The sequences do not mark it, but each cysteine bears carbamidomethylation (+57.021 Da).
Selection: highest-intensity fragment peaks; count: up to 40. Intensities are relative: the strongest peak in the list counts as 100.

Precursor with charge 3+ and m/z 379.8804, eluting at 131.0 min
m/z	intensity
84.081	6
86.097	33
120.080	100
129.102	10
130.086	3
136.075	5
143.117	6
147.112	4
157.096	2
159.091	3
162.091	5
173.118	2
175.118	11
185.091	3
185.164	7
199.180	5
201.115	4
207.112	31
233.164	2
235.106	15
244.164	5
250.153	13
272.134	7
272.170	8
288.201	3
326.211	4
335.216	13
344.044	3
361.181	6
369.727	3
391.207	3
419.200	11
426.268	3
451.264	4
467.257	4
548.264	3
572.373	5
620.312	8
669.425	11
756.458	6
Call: FSFSPSLKPK
Confidence: 99%
Close rivals: none in contention
Calculated monoisotopic mass: 1136.6230 Da; Cleavages seen: 6 of 9; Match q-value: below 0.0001; Measured neutral mass: 1136.619 Da; Residues the ladder does not order: F1-S2, S6-K8
Ions assigned:
84.081 → imm. K-NH3
86.097 → imm. L/I
120.080 → imm. F
129.102 → y1-H2O
130.086 → y1-NH3
147.112 → y1
157.096 → SP-CO internal
185.091 → SP internal
207.112 → a2
235.106 → b2
244.164 → y2
326.211 → y6-H2O^2+
335.216 → y6^2+
369.727 → y7-H2O^2+
426.268 → PSLK internal
572.373 → y5
669.425 → y6
756.458 → y7

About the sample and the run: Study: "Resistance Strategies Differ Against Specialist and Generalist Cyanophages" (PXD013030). Sample conditions: organism: Synechococcus; treatment: cyanophage infection. Peptides were generated by digestion with trypsin. The peptide ions were fragmented by HCD; the mass spectrometer was Q Exactive.